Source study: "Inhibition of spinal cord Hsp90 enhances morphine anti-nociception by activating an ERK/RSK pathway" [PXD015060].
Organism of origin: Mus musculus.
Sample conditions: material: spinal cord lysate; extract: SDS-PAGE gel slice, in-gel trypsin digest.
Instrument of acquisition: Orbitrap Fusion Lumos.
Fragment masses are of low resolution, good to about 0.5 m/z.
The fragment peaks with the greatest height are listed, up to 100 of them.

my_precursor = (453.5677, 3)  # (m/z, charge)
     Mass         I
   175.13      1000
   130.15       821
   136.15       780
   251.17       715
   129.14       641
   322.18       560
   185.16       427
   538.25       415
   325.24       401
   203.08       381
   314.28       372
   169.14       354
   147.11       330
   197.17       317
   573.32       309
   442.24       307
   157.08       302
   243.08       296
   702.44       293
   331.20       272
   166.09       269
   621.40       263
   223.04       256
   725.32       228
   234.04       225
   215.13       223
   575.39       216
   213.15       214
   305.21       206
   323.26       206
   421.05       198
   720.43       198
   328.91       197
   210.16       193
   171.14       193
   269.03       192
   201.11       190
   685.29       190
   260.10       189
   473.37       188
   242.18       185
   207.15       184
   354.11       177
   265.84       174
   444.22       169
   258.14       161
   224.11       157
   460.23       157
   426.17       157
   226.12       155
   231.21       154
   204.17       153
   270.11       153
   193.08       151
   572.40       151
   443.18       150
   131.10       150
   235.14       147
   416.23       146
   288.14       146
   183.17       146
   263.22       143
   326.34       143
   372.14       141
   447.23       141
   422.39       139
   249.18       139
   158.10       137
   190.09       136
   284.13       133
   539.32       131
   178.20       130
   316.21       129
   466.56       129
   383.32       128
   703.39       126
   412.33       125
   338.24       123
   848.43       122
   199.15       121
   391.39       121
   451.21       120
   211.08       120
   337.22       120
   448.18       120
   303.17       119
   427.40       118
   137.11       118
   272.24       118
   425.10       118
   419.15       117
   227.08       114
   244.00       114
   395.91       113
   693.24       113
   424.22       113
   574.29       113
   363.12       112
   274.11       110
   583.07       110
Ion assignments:
y1	175.13
y2	322.18
y3	451.21
y4	538.25
y5	685.29
b2	251.17
b4	447.23
b5	575.39
b5²⁺	288.14
y1-H2O	157.08
y4 13C	539.32
Interpretation: IHPVQVM[+15.9949]SEFR (99%)
Modified residues: oxidation on M7 | Chemical formula: C60H95N17O17S | Calculated monoisotopic mass: 1357.6813 Da | Error: +0.0 ppm | Matched intensity: 18% | Source protein: Catenin alpha-3 (Ctnna3, Q65CL1) | Residues: 880-890 | Precursor neutral mass: 1357.681 Da | Residues whose order the peaks leave open: I1-H2, P3-V4